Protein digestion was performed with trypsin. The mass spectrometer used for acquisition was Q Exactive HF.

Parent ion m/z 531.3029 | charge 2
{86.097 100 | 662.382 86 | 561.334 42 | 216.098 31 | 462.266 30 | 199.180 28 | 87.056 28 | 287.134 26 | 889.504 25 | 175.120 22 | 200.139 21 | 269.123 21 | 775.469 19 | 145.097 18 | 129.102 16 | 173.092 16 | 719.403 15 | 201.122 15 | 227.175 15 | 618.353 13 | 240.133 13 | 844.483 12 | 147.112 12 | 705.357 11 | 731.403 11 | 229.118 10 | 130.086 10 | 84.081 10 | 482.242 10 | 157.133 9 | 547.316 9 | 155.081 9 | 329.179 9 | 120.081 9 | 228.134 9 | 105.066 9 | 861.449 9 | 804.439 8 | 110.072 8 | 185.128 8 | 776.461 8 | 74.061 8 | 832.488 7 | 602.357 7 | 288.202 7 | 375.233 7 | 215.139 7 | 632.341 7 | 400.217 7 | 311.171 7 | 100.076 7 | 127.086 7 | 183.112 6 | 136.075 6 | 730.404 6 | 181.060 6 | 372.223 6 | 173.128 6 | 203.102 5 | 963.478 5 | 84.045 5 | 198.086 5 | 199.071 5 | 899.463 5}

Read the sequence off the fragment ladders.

Taking the precursor at m/z 531.3029 with its charge of 2+, we get a neutral mass of 1060.591 Da.

y ions read from the C-terminal end; the starting point is water plus a proton (19.018):
y1 175.120: +156.102 = R
y2 288.202: +113.082 = L/I
y3 375.233: +87.031 = S
y4 462.266: +87.033 = S
y5 561.334: +99.068 = V
y6 662.382: +101.048 = T
y7 775.469: +113.087 = L/I
y8 889.504: +114.035 = N
What remains between the final y ion and the whole peptide (MH+)? 172.09 = maybe A + T; order not shown

Take a proton (1.007) as the start and read the b series from the N-terminus:
b2 173.092: +172.085 = maybe A + T; order not shown
b3 287.134: +114.042 = N
b4 400.217: +113.083 = L/I

Together the steps give <172.085>NLTVSSLR, with each open stretch written as its mass. I and L are not distinguished.

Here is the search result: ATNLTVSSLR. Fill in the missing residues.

AT accounts for the 172.085 gap (calc. 172.085).
Its calculated mass is 1060.588 Da, and the precursor gives 1060.591.

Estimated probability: 99%
Marked peaks: 175.120 = y(1), 288.202 = y(2), 375.233 = y(3), 462.266 = y(4), 561.334 = y(5), 662.382 = y(6), 775.469 = y(7), 889.504 = y(8), 173.092 = b(2), 287.134 = b(3), 400.217 = b(4), 155.081 = b(2)-H2O, 269.123 = b(3)-H2O, 145.097 = a(2), 372.223 = a(4), 173.128 = internal TV-CO, 183.112 = internal TV-H2O, 198.086 = internal TN-H2O, 200.139 = internal NL-CO, 201.122 = internal TV, 215.139 = internal LT, 216.098 = internal TN, 228.134 = internal NL, 311.171 = internal TNL-H2O, 329.179 = internal TNL, 74.061 = imm. T, 86.097 = imm. L/I, 87.056 = imm. N